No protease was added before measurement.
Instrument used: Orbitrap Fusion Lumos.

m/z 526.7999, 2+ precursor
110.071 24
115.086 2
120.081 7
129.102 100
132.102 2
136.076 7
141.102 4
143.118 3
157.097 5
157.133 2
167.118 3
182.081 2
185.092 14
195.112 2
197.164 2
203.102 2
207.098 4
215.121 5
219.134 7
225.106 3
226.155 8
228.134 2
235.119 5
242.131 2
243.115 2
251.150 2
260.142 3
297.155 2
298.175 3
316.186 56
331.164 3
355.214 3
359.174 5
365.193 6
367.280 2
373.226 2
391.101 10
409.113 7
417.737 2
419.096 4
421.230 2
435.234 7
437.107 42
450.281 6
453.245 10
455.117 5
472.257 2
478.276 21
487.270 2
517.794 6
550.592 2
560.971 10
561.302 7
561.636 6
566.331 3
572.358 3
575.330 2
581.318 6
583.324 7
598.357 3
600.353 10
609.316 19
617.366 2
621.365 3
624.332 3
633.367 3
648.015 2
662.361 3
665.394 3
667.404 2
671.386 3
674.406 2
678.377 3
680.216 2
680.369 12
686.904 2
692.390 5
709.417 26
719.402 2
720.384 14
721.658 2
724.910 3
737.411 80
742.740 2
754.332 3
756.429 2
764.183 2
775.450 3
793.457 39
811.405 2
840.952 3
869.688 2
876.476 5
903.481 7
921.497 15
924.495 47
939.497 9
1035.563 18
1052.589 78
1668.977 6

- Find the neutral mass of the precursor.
  1051.585 Da, the result of (m/z minus 1.00728) times 2.

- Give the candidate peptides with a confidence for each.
  1. KMLNIHPSL (0.99)

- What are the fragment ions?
  132.102 → y1
219.134 → y2
316.186 → y3
453.245 → y4
566.331 → y5
680.369 → y6
793.457 → y7
924.495 → y8
260.142 → b2
373.226 → b3
487.270 → b4
600.353 → b5
737.411 → b6
417.737 → b7(2+)
921.497 → b8
298.175 → y3-H2O
435.234 → y4-H2O
662.361 → y6-H2O
775.450 → y7-H2O
242.131 → b2-H2O
243.115 → b2-NH3
355.214 → b3-H2O
583.324 → b5-NH3
719.402 → b6-H2O
720.384 → b6-NH3
903.481 → b8-H2O
572.358 → a5
709.417 → a6
517.794 → precursor-H2O(2+)
1052.589 → precursor
157.097 → internal-PS-CO
185.092 → internal-PS
228.134 → internal-LN
235.119 → internal-HP
251.150 → internal-IH
359.174 → internal-MLN
365.193 → internal-NIH
472.257 → internal-MLNI
478.276 → internal-LNIH
110.071 → imm(H)

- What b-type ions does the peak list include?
  b2, b3, b4, b5, b6, b7 and b8.

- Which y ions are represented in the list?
  y1, y2, y3, y4, y5, y6, y7 and y8.

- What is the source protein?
  Trifunctional purine biosynthetic protein adenosine-3 (GART, P22102, Homo sapiens), residues 910 to 918.